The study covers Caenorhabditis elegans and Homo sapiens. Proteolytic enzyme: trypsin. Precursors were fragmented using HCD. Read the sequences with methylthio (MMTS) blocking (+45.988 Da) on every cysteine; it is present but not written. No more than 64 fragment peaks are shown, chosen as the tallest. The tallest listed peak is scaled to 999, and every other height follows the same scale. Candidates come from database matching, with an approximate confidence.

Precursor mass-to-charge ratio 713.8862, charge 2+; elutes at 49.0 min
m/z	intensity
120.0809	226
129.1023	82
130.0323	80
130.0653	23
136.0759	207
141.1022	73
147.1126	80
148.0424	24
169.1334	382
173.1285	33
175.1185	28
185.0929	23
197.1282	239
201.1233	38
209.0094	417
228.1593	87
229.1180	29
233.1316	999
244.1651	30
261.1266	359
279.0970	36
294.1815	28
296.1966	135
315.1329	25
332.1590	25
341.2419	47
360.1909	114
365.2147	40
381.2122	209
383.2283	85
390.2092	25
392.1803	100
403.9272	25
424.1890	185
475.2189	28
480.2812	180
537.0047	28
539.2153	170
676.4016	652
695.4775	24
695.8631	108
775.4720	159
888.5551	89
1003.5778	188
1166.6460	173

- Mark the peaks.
  120.0809	immonium F
129.1023	y1-18
136.0759	immonium Y
147.1126	y1
197.1282	b2-64
201.1233	int DI-28
229.1180	int DI
233.1316	a2
261.1266	b2
279.0970	int YD
294.1815	y2
296.1966	int VPV
360.1909	b3-64
381.2122	y3
383.2283	int PVVS
392.1803	int LYD
424.1890	b3
475.2189	b4-64
480.2812	y4
539.2153	b4
676.4016	y6
775.4720	y7
888.5551	y8
1003.5778	y9
1166.6460	y10

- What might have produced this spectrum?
  M[+15.9949]LYDIVPVVSFK [0.99]

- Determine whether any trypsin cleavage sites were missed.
  The peptide contains none.

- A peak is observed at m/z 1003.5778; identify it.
  m/z 1003.5778: y9, the last 9 residues (DIVPVVSFK), charge 1+.